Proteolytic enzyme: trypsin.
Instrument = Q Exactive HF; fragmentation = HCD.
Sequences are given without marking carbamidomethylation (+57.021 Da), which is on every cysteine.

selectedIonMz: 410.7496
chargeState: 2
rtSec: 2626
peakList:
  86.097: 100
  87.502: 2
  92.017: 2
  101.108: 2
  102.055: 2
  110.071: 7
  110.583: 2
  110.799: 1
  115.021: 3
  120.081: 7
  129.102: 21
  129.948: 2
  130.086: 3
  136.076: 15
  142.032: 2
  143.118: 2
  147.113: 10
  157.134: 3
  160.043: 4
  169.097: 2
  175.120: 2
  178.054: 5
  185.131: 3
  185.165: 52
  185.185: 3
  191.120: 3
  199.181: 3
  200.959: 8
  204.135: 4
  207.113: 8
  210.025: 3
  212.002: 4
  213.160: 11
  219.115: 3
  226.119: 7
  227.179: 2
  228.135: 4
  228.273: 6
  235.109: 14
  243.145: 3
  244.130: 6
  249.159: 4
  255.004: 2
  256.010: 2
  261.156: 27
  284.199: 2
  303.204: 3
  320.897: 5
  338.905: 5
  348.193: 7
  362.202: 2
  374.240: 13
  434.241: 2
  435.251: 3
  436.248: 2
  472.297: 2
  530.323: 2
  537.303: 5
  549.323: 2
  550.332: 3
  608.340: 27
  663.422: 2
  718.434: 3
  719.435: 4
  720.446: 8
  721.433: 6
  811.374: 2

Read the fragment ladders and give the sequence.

From precursor m/z 410.7496 and charge 2+, the neutral mass comes to 819.485 Da.

y ladder, read from the C-terminal end, beginning with water plus a proton (19.018):
y1 147.113: +128.095 = K
y2 261.156: +114.043 = N
y3 374.240: +113.084 = L/I
y4 537.303: +163.063 = Y
y5 608.340: +71.037 = A
Intact peptide (MH+) less the final y ion: 212.15 = a gap consistent with L/I + V

b series, reading in from the N-terminus, initial value a proton (1.007):
b2 213.160: +212.153 = a gap consistent with L/I + V
b3 284.199: +71.039 = A

These steps get as far as [212.153 Da]AYLNK, leaving the gaps open. L is written for L/I.

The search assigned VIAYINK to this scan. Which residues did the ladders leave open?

212.153 Da is VI, whose residues add up to 212.152.
Total: 819.485 Da calculated, 819.485 Da from the precursor.

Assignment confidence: very high
Ions assigned:
86.097 imm. L/I
185.165 a2
261.156 y2
608.340 y5
129.102 y1-18
136.076 imm. Y
235.109 int. AY
374.240 y3
213.160 b2
147.113 y1
207.113 int. AY-28
348.193 int. IAY
244.130 y2-17
537.303 y4
228.135 int. IN
130.086 y1-17
243.145 y2-18
284.199 b3
101.108 imm. K